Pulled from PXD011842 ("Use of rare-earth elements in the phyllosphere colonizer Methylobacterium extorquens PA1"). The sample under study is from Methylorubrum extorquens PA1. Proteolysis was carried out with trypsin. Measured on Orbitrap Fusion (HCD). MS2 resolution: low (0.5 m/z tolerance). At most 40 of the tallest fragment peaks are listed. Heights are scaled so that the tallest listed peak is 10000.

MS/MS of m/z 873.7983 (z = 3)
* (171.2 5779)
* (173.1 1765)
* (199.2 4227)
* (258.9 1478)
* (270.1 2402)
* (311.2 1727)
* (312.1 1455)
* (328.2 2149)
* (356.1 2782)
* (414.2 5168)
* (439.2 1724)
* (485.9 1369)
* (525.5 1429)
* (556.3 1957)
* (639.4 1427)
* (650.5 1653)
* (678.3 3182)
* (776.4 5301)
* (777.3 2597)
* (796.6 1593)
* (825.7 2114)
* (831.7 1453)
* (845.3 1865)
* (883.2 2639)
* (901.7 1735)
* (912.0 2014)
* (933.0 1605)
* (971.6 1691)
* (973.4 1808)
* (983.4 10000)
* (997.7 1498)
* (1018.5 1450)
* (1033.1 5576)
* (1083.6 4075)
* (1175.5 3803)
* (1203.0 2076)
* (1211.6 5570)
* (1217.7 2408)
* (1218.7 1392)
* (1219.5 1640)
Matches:
1. VVAGQTVTVDVPVHFVNEDQAPGIK, 90%
Modified residues: none | Elemental formula: C117H187N31O37 | Theoretical neutral mass: 2618.3704 Da | Explained intensity: 54% | Cleavages seen: 11 of 24 | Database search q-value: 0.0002 | Source protein: Large ribosomal subunit protein bL25 (rplY, A9W5L4) | Species: Methylorubrum extorquens
Marked peaks:
* (171.2 5779) a2+
* (173.1 1765) none
* (199.2 4227) b2+
* (258.9 1478) none
* (270.1 2402) b3+
* (311.2 1727) none
* (312.1 1455) none
* (328.2 2149) b7++
* (356.1 2782) none
* (414.2 5168) y4+
* (439.2 1724) none
* (485.9 1369) none
* (525.5 1429) none
* (556.3 1957) b6+
* (639.4 1427) none
* (650.5 1653) none
* (678.3 3182) y12++
* (776.4 5301) none
* (777.3 2597) none
* (796.6 1593) none
* (825.7 2114) y15++
* (831.7 1453) none
* (845.3 1865) none
* (883.2 2639) y16++
* (901.7 1735) none
* (912.0 2014) none
* (933.0 1605) none
* (971.6 1691) y9+
* (973.4 1808) none
* (983.4 10000) y18++
* (997.7 1498) none
* (1018.5 1450) none
* (1033.1 5576) none
* (1083.6 4075) y20++
* (1175.5 3803) y22++
* (1203.0 2076) none
* (1211.6 5570) y23++
* (1217.7 2408) y11+
* (1218.7 1392) y11+ isotope
* (1219.5 1640) none